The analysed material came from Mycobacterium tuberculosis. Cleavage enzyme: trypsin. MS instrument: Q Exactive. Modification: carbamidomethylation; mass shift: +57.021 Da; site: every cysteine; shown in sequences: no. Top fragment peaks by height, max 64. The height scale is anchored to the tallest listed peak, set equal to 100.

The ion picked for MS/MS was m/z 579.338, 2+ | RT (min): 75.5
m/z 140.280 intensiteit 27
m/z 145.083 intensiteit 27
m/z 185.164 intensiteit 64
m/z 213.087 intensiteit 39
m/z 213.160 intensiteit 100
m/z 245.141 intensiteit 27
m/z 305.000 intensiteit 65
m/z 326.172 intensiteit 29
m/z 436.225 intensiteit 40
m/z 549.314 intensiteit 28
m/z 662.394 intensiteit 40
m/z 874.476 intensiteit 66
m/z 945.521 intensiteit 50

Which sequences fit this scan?
VLAPDLIGFGR
Match confidence: 0.99

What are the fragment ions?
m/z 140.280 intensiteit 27 unknown
m/z 145.083 intensiteit 27 unknown
m/z 185.164 intensiteit 64 a2
m/z 213.087 intensiteit 39 int PD
m/z 213.160 intensiteit 100 b2
m/z 245.141 intensiteit 27 unknown
m/z 305.000 intensiteit 65 unknown
m/z 326.172 intensiteit 29 int PDL
m/z 436.225 intensiteit 40 y4
m/z 549.314 intensiteit 28 y5
m/z 662.394 intensiteit 40 y6
m/z 874.476 intensiteit 66 y8
m/z 945.521 intensiteit 50 y9

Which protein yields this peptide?
Haloalkane dehalogenase 1 (dhmA1, P9WMS3), residues 76 to 86.

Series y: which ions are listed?
y4, y5, y6, y8 and y9.

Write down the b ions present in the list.
b2.